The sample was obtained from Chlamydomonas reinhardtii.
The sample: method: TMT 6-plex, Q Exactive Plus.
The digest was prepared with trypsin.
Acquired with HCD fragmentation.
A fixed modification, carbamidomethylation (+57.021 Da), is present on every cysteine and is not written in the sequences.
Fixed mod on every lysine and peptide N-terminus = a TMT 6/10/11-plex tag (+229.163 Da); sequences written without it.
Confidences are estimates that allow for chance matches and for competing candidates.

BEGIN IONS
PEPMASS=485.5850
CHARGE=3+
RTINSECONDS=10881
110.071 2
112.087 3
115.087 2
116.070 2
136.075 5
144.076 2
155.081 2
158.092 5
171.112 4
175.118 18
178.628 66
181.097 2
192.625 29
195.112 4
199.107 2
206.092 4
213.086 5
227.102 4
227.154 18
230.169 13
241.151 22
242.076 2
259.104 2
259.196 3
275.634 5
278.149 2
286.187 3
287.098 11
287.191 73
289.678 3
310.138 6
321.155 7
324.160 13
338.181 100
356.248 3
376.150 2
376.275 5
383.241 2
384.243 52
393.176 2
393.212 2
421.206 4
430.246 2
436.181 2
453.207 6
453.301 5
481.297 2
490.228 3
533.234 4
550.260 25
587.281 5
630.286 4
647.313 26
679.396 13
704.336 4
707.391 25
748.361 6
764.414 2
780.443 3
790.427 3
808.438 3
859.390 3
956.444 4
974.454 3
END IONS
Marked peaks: 175.118 (y1 +R), 338.181 (y2 +Y), 453.207 (y3 +D), 550.260 (y4 +P), 275.634 (y4++), 647.313 (y5 +P), 324.160 (y5++), 748.361 (y6 +T), 974.454 (y8 +PE), 287.191 (b1 +G), 384.243 (b2 +P), 481.297 (b3 +P), 707.391 (b5 +PE), 808.438 (b6 +T), 158.092 (y1-NH3), 321.155 (y2-NH3), 436.181 (y3-NH3), 533.234 (y4-NH3), 630.286 (y5-NH3), 859.390 (y7-H2O), 956.444 (y8-H2O), 790.427 (b6-H2O), 259.196 (a1), 356.248 (a2), 453.301 (a3), 679.396 (a5), 780.443 (a6), 171.112 (internal TP-CO), 181.097 (internal TP-H2O), 195.112 (internal PP), 199.107 (internal TP), 213.086 (internal PD), 227.102 (internal PE), 310.138 (internal PPD), 376.150 (internal PDY), 421.206 (internal PPPE), 112.087 (Imm-R-NH3), 136.075 (Imm-Y), 230.169 (tag ion)
Call: GPPPETPPDYR (prob. 0.90)
Modified residues: only the fixed ones
Cleavages seen: 9 of 10
Protein: Radial spike protein 8 (RSP8, Q27YU6)
Organism: Chlamydomonas reinhardtii
Measured neutral mass: 1453.733 Da
Residues the ladder does not order: P4-E5